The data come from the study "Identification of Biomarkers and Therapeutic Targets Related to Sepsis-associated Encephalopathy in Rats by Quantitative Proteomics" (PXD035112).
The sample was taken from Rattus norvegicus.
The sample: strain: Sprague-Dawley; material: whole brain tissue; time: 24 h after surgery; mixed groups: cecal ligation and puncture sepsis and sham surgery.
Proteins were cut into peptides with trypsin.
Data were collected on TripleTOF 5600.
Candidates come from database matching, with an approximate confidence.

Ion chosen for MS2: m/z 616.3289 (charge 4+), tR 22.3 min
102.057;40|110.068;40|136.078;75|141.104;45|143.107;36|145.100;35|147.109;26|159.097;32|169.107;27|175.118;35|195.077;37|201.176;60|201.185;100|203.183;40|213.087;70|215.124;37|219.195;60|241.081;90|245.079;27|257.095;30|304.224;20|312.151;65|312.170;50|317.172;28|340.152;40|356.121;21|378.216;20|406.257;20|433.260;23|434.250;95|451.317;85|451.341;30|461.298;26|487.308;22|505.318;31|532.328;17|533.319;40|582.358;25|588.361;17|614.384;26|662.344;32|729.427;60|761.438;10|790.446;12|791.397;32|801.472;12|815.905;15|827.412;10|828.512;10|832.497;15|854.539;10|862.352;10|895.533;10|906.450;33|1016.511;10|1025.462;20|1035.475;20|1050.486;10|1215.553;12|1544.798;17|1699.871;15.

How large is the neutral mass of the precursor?
2461.286 Da, obtained as 4 × (m/z − 1.00728).

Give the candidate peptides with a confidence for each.
[iTRAQ8plex]-EVEEDEYK[iTRAQ8plex]AFYK[iTRAQ8plex]
Confidence: 99%

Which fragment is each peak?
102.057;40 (unassigned)|110.068;40 (unassigned)|136.078;75 (immonium Y)|141.104;45 (unassigned)|143.107;36 (unassigned)|145.100;35 (unassigned)|147.109;26 (unassigned)|159.097;32 (unassigned)|169.107;27 (unassigned)|175.118;35 (unassigned)|195.077;37 (unassigned)|201.176;60 (unassigned)|201.185;100 (unassigned)|203.183;40 (unassigned)|213.087;70 (unassigned)|215.124;37 (unassigned)|219.195;60 (unassigned)|241.081;90 (unassigned)|245.079;27 (unassigned)|257.095;30 (unassigned)|304.224;20 (unassigned)|312.151;65 (unassigned)|312.170;50 (unassigned)|317.172;28 (unassigned)|340.152;40 (unassigned)|356.121;21 (unassigned)|378.216;20 (unassigned)|406.257;20 (a1)|433.260;23 (unassigned)|434.250;95 (b1)|451.317;85 (y1)|451.341;30 (unassigned)|461.298;26 (unassigned)|487.308;22 (unassigned)|505.318;31 (unassigned)|532.328;17 (unassigned)|533.319;40 (b2)|582.358;25 (unassigned)|588.361;17 (unassigned)|614.384;26 (y2)|662.344;32 (unassigned)|729.427;60 (unassigned)|761.438;10 (y3)|790.446;12 (unassigned)|791.397;32 (b4)|801.472;12 (unassigned)|815.905;15 (unassigned)|827.412;10 (unassigned)|828.512;10 (unassigned)|832.497;15 (y4)|854.539;10 (unassigned)|862.352;10 (unassigned)|895.533;10 (unassigned)|906.450;33 (b5)|1016.511;10 (unassigned)|1025.462;20 (unassigned)|1035.475;20 (b6)|1050.486;10 (unassigned)|1215.553;12 (unassigned)|1544.798;17 (unassigned)|1699.871;15 (unassigned).

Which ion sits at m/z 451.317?
The identity of the m/z 451.317 peak is y1: the last residue (K), charge 1+.

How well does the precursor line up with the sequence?
theoretical_mz=616.3359; error=-11.4 ppm.

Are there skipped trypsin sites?
Cleavage was missed after K8, for a total of 1.